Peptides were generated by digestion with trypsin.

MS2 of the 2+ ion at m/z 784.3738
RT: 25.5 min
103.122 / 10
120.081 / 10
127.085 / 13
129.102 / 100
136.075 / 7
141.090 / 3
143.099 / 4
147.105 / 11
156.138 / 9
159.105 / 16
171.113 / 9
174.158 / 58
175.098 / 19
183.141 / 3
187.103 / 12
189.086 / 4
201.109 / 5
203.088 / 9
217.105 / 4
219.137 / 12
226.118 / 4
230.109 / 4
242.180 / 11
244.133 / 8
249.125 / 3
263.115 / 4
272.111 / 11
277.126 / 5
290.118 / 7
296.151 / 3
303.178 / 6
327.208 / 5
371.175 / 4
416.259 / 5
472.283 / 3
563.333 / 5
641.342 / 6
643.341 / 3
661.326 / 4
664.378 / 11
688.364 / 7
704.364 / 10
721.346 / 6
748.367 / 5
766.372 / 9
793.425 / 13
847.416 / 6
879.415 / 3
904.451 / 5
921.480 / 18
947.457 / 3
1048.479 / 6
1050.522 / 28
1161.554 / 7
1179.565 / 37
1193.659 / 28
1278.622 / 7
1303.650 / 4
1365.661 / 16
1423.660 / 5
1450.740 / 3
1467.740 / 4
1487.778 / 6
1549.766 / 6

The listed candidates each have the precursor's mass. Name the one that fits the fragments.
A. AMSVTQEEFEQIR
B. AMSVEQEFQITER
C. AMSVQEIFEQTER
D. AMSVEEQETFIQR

Answer: D
Matched ions (b and y): 6 for A, 7 for B, 5 for C and 12 for D.

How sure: very high, 99%
Identified fragments: 120.08: imm. F; 203.09: b2; 272.11: b3-18; 290.12: b3; 303.18: y2; 371.18: b4-18; 416.26: y3; 563.33: y4; 664.38: y5; 793.43: y6; 904.45: y7-17; 921.48: y7; 1050.52: y8; 1161.55: y9-18; 1179.57: y9; 1278.62: y10; 1365.66: y11